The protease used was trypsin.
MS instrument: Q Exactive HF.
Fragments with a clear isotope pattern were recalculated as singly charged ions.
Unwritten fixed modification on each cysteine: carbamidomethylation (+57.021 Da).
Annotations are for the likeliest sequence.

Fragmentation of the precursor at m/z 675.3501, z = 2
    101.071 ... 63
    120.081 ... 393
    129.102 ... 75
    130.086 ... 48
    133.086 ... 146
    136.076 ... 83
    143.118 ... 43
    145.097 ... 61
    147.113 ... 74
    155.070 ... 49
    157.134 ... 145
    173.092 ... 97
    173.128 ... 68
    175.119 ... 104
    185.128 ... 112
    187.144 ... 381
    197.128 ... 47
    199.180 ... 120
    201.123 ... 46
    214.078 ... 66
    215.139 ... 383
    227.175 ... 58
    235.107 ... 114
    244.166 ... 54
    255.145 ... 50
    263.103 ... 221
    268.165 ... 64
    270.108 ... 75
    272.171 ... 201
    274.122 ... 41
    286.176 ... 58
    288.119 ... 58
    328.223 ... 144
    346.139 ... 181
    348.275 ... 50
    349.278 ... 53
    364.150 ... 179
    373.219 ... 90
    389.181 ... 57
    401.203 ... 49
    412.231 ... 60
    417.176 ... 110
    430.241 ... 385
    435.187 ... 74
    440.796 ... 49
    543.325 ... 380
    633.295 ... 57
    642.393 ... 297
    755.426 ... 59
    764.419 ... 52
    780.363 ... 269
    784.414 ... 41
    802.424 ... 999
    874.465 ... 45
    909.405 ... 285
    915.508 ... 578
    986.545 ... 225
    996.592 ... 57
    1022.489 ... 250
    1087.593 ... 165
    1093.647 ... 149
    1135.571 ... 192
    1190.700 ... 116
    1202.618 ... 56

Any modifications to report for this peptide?
The answer is no.

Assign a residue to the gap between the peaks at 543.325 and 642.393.
The residue mass of valine (V) is 99.068, which matches the gap of 99.068.

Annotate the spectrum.
175.12 y1+ +R; 272.17 y2+ +P; 373.22 y3+ +T; 430.24 y4+ +G; 543.33 y5+ +L; 642.39 y6+ +V; 802.42 y7+ +C; 915.51 y8+ +L; 986.55 y9+ +A; 1087.59 y10+ +T; 1202.62 y11+ +D; 263.10 b2+ +FD; 364.15 b3+ +T; 435.19 b4+ +A; 255.15 y2-NH3+; 412.23 y4-H2O+; 784.41 y7-H2O+; 346.14 b3-H2O+; 417.18 b4-H2O+; 235.11 a2+; 145.10 TA-CO internal; 157.13 AL-CO internal; 173.09 TA internal; 185.13 AL internal; 268.17 TAL-H2O internal; 270.11 DTA-H2O internal; 274.12 LC internal; 286.18 TAL internal; 288.12 DTA internal; 401.20 DTAL internal; 120.08 F immonium

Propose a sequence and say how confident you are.
FDTALCVLGTPR (99%)

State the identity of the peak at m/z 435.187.
That peak, m/z 435.187, is b4+: the first 4 residues (FDTA), charge 1+.

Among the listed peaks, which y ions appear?
y1, y2, y3, y4, y5, y6, y7, y8, y9, y10 and y11.

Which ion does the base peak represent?
m/z 802.424 is y7+: the last 7 residues (CVLGTPR), charge 1+.

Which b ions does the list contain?
b2, b3 and b4.